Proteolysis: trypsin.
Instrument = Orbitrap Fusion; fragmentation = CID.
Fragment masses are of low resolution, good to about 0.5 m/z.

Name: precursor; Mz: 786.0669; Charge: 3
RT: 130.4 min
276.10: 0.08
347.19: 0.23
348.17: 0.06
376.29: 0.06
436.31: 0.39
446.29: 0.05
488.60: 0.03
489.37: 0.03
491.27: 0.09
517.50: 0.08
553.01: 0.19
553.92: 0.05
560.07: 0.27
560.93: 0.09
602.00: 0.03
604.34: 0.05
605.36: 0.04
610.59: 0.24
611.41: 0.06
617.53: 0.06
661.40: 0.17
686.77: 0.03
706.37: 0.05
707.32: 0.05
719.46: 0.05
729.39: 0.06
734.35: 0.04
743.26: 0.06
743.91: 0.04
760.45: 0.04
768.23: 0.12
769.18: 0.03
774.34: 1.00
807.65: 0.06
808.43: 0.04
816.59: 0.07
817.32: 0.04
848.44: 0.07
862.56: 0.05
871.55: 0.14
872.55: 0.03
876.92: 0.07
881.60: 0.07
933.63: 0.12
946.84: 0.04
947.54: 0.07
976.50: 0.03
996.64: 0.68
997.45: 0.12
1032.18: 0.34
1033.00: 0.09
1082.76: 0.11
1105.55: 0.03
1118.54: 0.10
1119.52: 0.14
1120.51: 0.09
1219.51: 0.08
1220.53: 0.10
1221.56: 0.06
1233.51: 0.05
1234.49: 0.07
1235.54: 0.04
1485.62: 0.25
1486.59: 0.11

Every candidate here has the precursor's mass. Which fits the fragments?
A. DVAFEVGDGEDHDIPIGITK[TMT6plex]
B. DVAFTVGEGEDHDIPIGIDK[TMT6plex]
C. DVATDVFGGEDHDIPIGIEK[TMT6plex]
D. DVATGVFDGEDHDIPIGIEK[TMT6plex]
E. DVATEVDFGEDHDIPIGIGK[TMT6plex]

Best fit: B
Ion matches (b and y): 6 for A, 16 for B, 2 for C, 2 for D and 3 for E.

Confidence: 0.99
Assignments:
376.29 → y1
436.31 → y6++
491.27 → y2
604.34 → y3
661.40 → y4
686.77 → b13++
734.35 → b14-H2O++
743.26 → b14++
760.45 → y12-H2O++
774.34 → y5
862.56 → y14++
871.55 → y6
872.55 → y6 iso1
876.92 → b17++
933.63 → b18++
1485.62 → b14
1486.59 → b14 iso1